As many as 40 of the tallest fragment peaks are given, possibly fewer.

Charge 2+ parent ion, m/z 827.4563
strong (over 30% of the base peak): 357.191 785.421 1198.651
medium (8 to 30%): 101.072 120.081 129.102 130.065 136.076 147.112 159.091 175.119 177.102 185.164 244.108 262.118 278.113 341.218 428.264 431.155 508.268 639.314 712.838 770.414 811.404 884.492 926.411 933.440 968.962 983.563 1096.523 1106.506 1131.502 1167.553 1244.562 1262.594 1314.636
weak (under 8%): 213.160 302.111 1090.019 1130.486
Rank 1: WGLVSQVVPPAELMK
Posterior probability: 99%
Next best: nothing close
Chemical formula: C77H124N18O20S | Precursor mass error: +1.2 ppm | Intensity explained: 54% | Cleavages seen: 7 of 14 | Protein match: Enoyl-CoA hydratase (AXG93_3545s1120, A0A176VW16) | Residues: 181-195 | Protein's organism: Marchantia polymorpha
Explained peaks: 101.07 -> imm Q, 129.10 -> y1-H2O, 147.11 -> y1, 159.09 -> imm W, 185.16 -> int(LV-CO), 213.16 -> int(LV), 244.11 -> b2, 357.19 -> b3, 639.31 -> int(PPAELM), 770.41 -> b7, 785.42 -> y7, 884.49 -> y8, 983.56 -> y9, 1198.65 -> y11

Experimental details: The biological source of the sample is Marchantia polymorpha. Recorded for this sample: run type: fraction series; material: thallus with rhizoids; pooled conditions: Tak-1, Tak-2, Mpfer-1, Mpmri-1; extract: strong cation exchange fractionation; fraction: SCX fraction 8. Digestion of the proteins employed trypsin. Instrument: Q Exactive Plus; fragmentation: HCD.